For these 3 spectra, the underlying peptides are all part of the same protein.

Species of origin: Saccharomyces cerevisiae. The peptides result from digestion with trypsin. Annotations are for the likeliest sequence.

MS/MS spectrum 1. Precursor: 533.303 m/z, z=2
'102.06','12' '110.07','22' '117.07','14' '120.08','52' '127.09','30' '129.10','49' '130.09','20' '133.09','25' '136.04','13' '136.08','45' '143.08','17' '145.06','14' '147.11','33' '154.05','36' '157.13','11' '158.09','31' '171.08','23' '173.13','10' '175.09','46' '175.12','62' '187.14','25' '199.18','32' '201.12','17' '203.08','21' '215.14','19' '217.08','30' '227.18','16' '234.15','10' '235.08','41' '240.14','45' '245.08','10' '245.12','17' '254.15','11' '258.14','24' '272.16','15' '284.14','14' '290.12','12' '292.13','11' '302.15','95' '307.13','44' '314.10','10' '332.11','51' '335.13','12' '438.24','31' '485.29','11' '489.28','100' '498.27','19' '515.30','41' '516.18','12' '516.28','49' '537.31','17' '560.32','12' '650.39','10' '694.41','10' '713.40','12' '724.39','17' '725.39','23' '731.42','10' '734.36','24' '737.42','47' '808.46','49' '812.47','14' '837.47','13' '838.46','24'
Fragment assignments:
a2: 117.07
y1-H2O: 129.10
y1-NH3: 130.09
immonium Y: 136.08
b2: 145.06
y1: 147.11
b3-H2O: 240.14
int SLA-H2O: 254.15
b3: 258.14
int SLA: 272.16
y3: 438.24
y4: 537.31
y5: 650.39
y6: 737.42
y7: 808.46
Peptide call: GSLASLVYQK
Posterior probability: 99%

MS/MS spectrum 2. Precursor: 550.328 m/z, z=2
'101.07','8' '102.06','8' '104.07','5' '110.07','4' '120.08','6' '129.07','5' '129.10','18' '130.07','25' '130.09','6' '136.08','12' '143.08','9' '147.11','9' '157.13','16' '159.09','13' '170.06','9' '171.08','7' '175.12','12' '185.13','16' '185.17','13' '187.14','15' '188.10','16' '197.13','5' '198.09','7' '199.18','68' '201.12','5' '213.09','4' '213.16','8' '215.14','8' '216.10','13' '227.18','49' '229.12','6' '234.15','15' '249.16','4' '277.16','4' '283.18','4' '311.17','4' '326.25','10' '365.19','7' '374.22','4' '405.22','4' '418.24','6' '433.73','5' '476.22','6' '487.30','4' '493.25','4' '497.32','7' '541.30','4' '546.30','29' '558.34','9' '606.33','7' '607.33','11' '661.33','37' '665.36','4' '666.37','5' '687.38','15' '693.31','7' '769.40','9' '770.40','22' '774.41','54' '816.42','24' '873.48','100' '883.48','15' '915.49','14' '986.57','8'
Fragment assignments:
immonium Q: 101.07
y1: 175.12
int IV-CO: 185.17
a2: 199.18
int LD-CO: 201.12
int IV: 213.16
b2: 227.18
int LD: 229.12
b3: 326.25
y4: 418.24
y5: 546.30
y6: 661.33
y7: 774.41
y8: 873.48
y9: 986.57
Peptide call: IIVLDQGSVR
Posterior probability: 99%

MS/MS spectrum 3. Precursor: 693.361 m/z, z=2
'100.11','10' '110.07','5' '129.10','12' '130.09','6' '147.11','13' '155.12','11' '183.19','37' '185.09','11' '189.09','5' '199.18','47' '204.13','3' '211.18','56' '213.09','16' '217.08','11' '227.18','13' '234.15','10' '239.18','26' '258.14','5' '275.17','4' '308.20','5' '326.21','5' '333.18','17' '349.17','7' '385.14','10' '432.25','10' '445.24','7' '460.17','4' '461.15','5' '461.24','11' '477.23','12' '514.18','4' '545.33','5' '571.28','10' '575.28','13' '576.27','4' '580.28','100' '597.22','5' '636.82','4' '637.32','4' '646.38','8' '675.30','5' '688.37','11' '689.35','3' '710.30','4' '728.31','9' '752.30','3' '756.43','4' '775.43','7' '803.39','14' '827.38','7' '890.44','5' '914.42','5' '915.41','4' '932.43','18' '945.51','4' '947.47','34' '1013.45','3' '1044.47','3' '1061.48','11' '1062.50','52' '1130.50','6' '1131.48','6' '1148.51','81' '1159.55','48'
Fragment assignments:
y1-H2O: 129.10
y1-NH3: 130.09
y1: 147.11
int PD-CO: 185.09
a2: 199.18
int PD: 213.09
b2: 227.18
y2-H2O: 258.14
y3: 333.18
int PDGD: 385.14
y4: 432.25
int PDGDE: 514.18
y5: 545.33
y11-H2O^2: 571.28
y11^2: 580.28
y12^2: 636.82
y6: 646.38
y7: 775.43
y8: 890.44
y9: 947.47
y10: 1062.50
y11: 1159.55
Peptide call: ILPDGDETLVGEK
Posterior probability: 99%

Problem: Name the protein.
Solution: Bile pigment transporter 1 (BPT1, P14772).